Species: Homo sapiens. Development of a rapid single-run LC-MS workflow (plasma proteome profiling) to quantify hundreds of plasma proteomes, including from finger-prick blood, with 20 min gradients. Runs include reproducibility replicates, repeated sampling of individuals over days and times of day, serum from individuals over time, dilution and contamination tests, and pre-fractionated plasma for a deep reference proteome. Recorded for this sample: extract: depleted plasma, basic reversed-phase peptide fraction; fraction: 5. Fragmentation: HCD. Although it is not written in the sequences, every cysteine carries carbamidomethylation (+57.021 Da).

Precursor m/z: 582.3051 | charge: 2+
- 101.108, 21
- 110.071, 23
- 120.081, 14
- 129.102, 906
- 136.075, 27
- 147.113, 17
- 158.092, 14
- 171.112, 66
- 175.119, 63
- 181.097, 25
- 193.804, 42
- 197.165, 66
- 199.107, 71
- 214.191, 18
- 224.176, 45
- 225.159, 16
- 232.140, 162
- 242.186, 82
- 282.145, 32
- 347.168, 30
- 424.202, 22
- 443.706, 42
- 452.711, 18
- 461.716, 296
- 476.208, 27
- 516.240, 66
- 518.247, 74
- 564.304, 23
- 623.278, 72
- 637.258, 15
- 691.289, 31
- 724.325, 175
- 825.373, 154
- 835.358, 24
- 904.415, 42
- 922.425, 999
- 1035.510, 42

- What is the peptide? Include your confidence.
  KIPTTFEN[Deamidated]GR
ID confidence: 99%

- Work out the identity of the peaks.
  y(8)	922.425
y(8)++	461.716
y(6)	724.325
y(2)	232.140
y(7)	825.373
b(2)	242.186
y(5)	623.278
int PT	199.107
int PT-CO	171.112
y(1)	175.119
b(2)-H2O	224.176
y(9)	1035.510
y(8)-H2O	904.415
int PTTFEN[Deamidated]	691.289
y(3)	347.168
y(4)	476.208
int PT-H2O	181.097
a(1)	101.108
y(8)-H2O++	452.711
a(2)	214.191
b(2)-NH3	225.159
y(1)-NH3	158.092
imm. F	120.081

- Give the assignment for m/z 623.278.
  Peak m/z 623.278 -> y(5): the last 5 residues (FENGR), charge 1+.

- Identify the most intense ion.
  m/z 922.425 corresponds to y(8), i.e. the last 8 residues (PTTFENGR), charge 1+.